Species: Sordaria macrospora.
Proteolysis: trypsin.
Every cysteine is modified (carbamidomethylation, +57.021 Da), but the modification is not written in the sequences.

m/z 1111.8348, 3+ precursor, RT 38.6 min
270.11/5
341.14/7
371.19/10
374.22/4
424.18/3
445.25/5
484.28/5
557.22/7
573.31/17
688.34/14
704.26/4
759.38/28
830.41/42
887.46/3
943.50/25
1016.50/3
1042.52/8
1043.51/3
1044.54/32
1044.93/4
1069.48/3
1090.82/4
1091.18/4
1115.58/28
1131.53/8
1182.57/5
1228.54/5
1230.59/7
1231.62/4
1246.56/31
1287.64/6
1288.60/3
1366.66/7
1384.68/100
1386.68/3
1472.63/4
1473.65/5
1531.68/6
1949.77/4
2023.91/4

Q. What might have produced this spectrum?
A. IEQLKM(ox)QEDDPENTDM(ox)PGDATLAADQAQAR (confidence 99%)

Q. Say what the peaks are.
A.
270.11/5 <internal PGD>
341.14/7 <internal PEN>
371.19/10 <b_3>
374.22/4 <y_3>
424.18/3 <?>
445.25/5 <y_4>
484.28/5 <b_4>
557.22/7 <internal PENTD>
573.31/17 <y_5>
688.34/14 <y_6>
704.26/4 <internal PENTDM(ox)>
759.38/28 <y_7>
830.41/42 <y_8>
887.46/3 <b_7>
943.50/25 <y_9>
1016.50/3 <b_8>
1042.52/8 <?>
1043.51/3 <?>
1044.54/32 <y_10>
1044.93/4 <?>
1069.48/3 <?>
1090.82/4 <?>
1091.18/4 <?>
1115.58/28 <y_11>
1131.53/8 <b_9>
1182.57/5 <b_10-CH4SO>
1228.54/5 <b_10-H2O>
1230.59/7 <y_12>
1231.62/4 <?>
1246.56/31 <b_10>
1287.64/6 <y_13>
1288.60/3 <?>
1366.66/7 <y_14-H2O>
1384.68/100 <y_14>
1386.68/3 <?>
1472.63/4 <?>
1473.65/5 <y_27-NH3^2>
1531.68/6 <?>
1949.77/4 <?>
2023.91/4 <?>

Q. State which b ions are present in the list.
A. b3, b4, b7, b8, b9 and b10.

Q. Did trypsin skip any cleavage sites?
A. 1 missed, following K5.